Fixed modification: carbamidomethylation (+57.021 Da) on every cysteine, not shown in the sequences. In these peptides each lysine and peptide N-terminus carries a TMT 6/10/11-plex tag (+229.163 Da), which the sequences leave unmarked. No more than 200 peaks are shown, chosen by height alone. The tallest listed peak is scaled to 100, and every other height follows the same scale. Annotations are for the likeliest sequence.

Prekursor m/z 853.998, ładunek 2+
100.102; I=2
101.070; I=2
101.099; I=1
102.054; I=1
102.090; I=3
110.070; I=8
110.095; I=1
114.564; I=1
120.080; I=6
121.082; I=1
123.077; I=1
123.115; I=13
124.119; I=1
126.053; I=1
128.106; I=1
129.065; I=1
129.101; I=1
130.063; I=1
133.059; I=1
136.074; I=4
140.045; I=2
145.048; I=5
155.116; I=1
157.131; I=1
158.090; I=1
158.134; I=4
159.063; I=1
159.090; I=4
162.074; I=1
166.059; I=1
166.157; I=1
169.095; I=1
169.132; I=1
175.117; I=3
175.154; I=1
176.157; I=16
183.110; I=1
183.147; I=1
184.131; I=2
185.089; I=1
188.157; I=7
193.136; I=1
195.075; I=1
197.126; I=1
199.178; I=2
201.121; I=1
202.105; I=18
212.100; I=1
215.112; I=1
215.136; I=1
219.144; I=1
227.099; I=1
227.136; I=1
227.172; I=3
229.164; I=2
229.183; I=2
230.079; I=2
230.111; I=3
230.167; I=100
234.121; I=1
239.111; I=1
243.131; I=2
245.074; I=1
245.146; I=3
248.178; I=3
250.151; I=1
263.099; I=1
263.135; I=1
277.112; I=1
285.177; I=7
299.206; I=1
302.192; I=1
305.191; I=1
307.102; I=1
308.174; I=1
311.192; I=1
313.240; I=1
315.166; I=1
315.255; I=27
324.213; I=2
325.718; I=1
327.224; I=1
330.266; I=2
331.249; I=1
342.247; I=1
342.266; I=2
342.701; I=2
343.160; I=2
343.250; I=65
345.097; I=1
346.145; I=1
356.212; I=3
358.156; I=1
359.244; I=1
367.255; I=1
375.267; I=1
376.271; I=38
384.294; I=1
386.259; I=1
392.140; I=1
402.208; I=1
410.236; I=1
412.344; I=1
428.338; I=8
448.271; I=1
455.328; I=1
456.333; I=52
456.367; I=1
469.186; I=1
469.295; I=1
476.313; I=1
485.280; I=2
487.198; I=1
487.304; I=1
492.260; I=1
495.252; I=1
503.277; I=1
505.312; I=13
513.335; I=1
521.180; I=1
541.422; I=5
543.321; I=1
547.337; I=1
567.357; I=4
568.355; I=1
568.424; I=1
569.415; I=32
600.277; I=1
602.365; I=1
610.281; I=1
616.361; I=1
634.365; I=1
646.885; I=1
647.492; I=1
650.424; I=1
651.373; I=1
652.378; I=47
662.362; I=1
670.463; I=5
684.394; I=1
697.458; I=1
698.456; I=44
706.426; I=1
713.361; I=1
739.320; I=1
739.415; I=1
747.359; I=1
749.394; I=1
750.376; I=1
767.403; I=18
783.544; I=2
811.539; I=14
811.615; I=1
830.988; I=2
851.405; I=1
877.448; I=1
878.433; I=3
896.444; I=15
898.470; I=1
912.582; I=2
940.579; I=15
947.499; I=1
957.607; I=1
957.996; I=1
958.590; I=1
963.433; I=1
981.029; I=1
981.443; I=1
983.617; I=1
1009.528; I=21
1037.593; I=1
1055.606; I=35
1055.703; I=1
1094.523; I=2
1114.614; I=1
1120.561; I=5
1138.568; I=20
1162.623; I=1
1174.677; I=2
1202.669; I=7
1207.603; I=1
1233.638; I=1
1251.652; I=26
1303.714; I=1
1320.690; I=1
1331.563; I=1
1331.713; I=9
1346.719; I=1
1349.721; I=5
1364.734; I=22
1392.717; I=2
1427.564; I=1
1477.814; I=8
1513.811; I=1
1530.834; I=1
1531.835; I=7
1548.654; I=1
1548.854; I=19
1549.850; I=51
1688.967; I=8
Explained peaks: 102.05 = imm E; 120.08 = imm F; 121.08 = imm F iso1; 199.18 = int(LL-CO); 215.14 = int(LE-CO); 227.17 = int(LL); 230.17 = intact tag; 243.13 = int(LE); 245.07 = int(ED); 263.10 = int(DF); 277.11 = int(FE); 315.26 = a1; 343.25 = b1; 356.21 = int(LLE); 358.16 = int(LED); 359.24 = y1-NH3; 376.27 = y1; 392.14 = int(EDF); 428.34 = a2; 456.33 = b2; 469.30 = int(LLEL); 487.20 = int(ELED); 487.30 = y2-H2O; 505.31 = y2; 521.18 = int(EDFE); 541.42 = a3; 569.42 = b3; 634.37 = y3-H2O; 652.38 = y3; 670.46 = a4; 698.46 = b4; 749.39 = y4-H2O; 750.38 = y4-NH3; 767.40 = y4; 783.54 = a5; 811.54 = b5; 878.43 = y5-H2O; 896.44 = y5; 912.58 = a6; 940.58 = b6; 1009.53 = y6; 1037.59 = b7-H2O; 1055.61 = b7; 1120.56 = y7-H2O; 1138.57 = y7; 1174.68 = a8; 1202.67 = b8; 1233.64 = y8-H2O; 1251.65 = y8; 1303.71 = a9; 1331.71 = b9; 1346.72 = y9-H2O; 1364.73 = y9
Leading candidate: LLLELEDFEK
Conf.: firm, 99%
Modified residues: only the fixed ones
Explained intensity: 68%
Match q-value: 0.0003
Protein: Assembly chaperone of rpl4 (NEMVEDRAFT_v1g232429, A7RY37)
Observed mass: 1705.981 Da
Residues the ladder does not order: none

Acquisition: The sample is from Nematostella vectensis. Conditions of this sample: material: decellularized mesoglea (extracellular matrix). The enzyme used for digestion was trypsin. What were the spectra measured on? Q Exactive.